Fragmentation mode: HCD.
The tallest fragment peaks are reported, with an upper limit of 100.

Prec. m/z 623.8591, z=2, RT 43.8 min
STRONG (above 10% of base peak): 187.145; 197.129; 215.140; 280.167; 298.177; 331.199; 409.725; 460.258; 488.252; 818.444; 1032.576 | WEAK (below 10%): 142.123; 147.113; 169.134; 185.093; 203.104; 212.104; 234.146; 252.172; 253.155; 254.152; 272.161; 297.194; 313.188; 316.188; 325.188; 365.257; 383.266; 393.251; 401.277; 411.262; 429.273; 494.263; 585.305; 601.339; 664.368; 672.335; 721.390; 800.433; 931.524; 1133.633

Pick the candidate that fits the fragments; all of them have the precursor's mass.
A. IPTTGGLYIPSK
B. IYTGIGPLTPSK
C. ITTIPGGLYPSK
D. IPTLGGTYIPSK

Result: C, ITTIPGGLYPSK.

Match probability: 0.99
Identified fragments: 147.113 is y1 | 185.093 is internal PS | 187.145 is a2 | 197.129 is b2-18 | 203.104 is internal TT | 212.104 is internal PGG | 215.140 is b2 | 234.146 is y2 | 298.177 is b3-18 | 313.188 is y3-18 | 316.188 is b3 | 325.188 is internal IPGG | 331.199 is y3 | 401.277 is a4 | 409.725 is y8(2+) | 411.262 is b4-18 | 429.273 is b4 | 488.252 is internal PGGLY | 494.263 is y4 | 585.305 is internal PGGLYP | 664.368 is y6 | 721.390 is y7 | 800.433 is y8-18 | 818.444 is y8 | 931.524 is y9 | 1032.576 is y10 | 1133.633 is y11